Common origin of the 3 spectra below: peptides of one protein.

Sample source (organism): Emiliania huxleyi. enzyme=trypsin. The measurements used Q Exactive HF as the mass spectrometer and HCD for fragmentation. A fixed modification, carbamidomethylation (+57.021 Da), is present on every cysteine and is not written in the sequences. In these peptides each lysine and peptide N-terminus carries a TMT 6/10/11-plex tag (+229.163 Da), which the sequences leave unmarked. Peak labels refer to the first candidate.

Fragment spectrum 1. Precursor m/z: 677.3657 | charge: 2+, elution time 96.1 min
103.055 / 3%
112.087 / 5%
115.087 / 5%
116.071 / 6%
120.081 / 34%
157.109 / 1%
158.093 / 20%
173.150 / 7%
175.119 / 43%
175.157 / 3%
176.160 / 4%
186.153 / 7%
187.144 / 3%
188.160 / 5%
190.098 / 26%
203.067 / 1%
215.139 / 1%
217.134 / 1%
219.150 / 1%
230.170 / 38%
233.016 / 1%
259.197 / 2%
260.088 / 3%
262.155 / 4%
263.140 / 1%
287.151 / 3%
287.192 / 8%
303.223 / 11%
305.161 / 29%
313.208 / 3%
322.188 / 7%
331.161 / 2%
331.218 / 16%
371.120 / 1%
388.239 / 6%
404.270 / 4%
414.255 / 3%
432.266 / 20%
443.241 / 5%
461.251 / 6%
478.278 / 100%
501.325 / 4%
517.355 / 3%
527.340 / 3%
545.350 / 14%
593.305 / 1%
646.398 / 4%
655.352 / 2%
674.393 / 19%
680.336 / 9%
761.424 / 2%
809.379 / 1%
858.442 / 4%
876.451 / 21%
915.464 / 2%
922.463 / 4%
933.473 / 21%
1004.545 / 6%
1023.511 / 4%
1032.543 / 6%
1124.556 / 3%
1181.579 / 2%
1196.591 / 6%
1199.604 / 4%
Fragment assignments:
mz,ion
112.087,immonium R-NH3
120.081,immonium F
157.109,y1-H2O
158.093,y1-NH3
175.119,y1
187.144,int(TL-CO)
203.067,int(SD)
215.139,int(TL)
230.170,tag ion
260.088,int(SDG)
303.223,a1
305.161,y2-NH3
322.188,y2
331.218,b1
404.270,a2
414.255,b2-H2O
432.266,b2
461.251,y4-NH3
478.278,y4
517.355,a3
527.340,b3-H2O
545.350,b3
593.305,y5
646.398,a4
674.393,b4
680.336,y6
761.424,b5
809.379,y7
858.442,b6-H2O
876.451,b6
915.464,b7-H2O
922.463,y8
933.473,b7
1004.545,a8
1023.511,y9
1032.543,b8
Candidate: TTLESDGVFR (very strong)

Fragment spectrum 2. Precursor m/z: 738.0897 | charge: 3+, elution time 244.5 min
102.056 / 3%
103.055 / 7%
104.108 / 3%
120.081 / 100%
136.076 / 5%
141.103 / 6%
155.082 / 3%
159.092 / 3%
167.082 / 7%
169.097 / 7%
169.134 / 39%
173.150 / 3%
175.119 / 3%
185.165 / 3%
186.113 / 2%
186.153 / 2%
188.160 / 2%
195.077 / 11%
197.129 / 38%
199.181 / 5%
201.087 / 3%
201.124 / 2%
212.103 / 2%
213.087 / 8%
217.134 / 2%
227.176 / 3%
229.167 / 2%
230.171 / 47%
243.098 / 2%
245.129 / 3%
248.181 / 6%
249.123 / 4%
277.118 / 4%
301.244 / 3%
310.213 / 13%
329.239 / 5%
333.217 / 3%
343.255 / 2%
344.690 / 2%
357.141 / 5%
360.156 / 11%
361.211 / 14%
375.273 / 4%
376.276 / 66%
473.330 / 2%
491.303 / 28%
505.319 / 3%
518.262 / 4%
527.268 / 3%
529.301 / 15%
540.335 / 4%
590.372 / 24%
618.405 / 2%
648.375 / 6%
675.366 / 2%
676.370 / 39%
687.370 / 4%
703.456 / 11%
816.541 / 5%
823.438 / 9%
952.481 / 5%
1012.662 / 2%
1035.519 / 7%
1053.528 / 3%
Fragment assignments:
mz,ion
102.056,immonium E
120.081,immonium F
141.103,int(PA-CO)
169.097,int(PA)
169.134,int(PV-CO)
197.129,int(PV)
199.181,int(IL-CO)
217.134,int(FP-CO)
227.176,int(IL)
230.171,tag ion
245.129,int(FP)
249.123,int(TF)
277.118,int(FE)
310.213,int(PVI)
333.217,a1
361.211,b1
376.276,y1
491.303,y2
529.301,b3
590.372,y3
648.375,a4
676.370,b4
703.456,y4
816.541,y5
823.438,b5
952.481,b6
1012.662,y7
1035.519,b7-H2O
1053.528,b7
Candidate: MPAFFETFPVILVDK (very strong)

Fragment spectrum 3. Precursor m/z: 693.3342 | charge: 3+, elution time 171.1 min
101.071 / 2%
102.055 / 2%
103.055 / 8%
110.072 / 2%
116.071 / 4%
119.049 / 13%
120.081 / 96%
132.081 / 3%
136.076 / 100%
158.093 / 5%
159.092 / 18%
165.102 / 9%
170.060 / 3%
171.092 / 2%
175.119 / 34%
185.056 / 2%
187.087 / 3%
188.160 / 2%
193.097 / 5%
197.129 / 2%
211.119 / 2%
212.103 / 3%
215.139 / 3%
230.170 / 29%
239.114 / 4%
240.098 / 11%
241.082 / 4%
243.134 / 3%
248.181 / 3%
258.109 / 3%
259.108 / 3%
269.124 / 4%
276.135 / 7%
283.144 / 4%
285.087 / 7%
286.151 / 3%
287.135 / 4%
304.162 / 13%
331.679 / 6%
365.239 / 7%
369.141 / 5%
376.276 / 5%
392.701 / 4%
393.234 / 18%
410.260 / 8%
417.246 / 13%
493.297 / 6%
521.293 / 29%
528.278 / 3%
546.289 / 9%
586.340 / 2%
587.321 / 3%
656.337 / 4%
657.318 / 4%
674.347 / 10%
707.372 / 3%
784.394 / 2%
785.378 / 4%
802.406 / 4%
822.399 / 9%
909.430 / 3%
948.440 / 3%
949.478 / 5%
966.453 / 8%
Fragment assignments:
mz,ion
101.071,immonium Q
102.055,immonium E
120.081,immonium F
136.076,immonium Y
158.093,y1-NH3
159.092,immonium W
175.119,y1
215.139,int(EI-CO)
230.170,tag ion
240.098,int(QE-H2O)
243.134,int(EI)
258.109,int(QE)
276.135,int(FQ)
286.151,y2-H2O
287.135,y2-NH3
304.162,y2
365.239,a1
392.701,y6-H2O++
393.234,b1
417.246,y3
493.297,a2
521.293,b2
528.278,y4-H2O
546.289,y4
656.337,y5-H2O
657.318,y5-NH3
674.347,y5
707.372,b3
784.394,y6-H2O
785.378,y6-NH3
802.406,y6
822.399,b4
909.430,b5
948.440,b6-H2O
949.478,y7
966.453,b6
Candidate: YQWDSGYFQQEIER (very strong)

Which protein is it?
Photosystem II CP47 reaction center protein (psbB, Q4G3C5).

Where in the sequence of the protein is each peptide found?
YQWDSGYFQQEIER (273-286), MPAFFETFPVILVDK (359-373), TTLESDGVFR (435-444).

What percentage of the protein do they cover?
8% coverage, from 39 of 509 residues.